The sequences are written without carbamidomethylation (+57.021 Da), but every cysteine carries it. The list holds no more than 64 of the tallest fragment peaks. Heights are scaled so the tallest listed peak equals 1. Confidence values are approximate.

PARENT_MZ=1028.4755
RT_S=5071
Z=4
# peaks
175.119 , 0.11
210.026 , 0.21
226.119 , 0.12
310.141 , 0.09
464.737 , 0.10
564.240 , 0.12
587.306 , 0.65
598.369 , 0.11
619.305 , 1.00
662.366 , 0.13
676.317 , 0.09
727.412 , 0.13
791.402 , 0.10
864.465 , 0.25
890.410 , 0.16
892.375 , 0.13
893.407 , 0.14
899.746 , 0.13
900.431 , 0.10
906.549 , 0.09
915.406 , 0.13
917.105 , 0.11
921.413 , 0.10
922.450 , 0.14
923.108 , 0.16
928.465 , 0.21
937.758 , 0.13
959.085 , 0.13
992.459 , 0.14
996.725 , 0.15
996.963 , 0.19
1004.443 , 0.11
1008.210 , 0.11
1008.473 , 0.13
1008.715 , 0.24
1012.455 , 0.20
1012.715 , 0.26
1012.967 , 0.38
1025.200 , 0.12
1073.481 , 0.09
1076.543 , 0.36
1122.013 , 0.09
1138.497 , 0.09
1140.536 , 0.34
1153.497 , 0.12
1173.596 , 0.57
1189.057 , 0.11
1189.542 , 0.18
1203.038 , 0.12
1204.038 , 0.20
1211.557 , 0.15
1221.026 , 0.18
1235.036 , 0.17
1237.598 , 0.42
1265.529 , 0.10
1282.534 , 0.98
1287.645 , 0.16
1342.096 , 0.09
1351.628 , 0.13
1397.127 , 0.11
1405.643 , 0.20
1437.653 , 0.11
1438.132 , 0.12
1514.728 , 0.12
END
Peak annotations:
175.119: y(1)
310.141: int. PPD
464.737: y(8)++
564.240: b(4)
587.306: y(11)-CH4SO++
598.369: y(6)-CH4SO
619.305: y(11)++
662.366: y(6)
676.317: y(12)++
727.412: y(7)-CH4SO
791.402: y(7)
864.465: y(8)-CH4SO
890.410: b(15)-H2O++
892.375: b(7)
928.465: y(8)
1073.481: b(18)++
1076.543: y(10)-CH4SO
1140.536: y(10)
1153.497: b(19)++
1173.596: y(11)-CH4SO
1235.036: b(20)++
1237.598: y(11)
1265.529: b(11)-NH3
1282.534: b(11)
1287.645: y(12)-CH4SO
1351.628: y(12)
1437.653: b(23)++
1514.728: y(13)
Possible identities:
  EYRDAQEFGADVRLM(+15.99)FSNCYKYNPPDHEVVAM(+15.99)AR | 90%
Mods: oxidation on M15 and oxidation on M32
Precursor mass error: +6.6 ppm
Backbone bonds with an ion: 14 of 33
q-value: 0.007
Organism: Homo sapiens
Measured neutral mass: 4109.873 Da

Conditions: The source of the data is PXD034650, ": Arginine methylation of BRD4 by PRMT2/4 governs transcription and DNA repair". Organism(s): Homo sapiens. Recorded for this sample: strain: HEK293T; material: Myc-BRD4 immunoprecipitate gel band; genotype: overexpression of Myc-BRD4. Peptides were generated by digestion with trypsin. Instrument and fragmentation method: Orbitrap Fusion Lumos, HCD.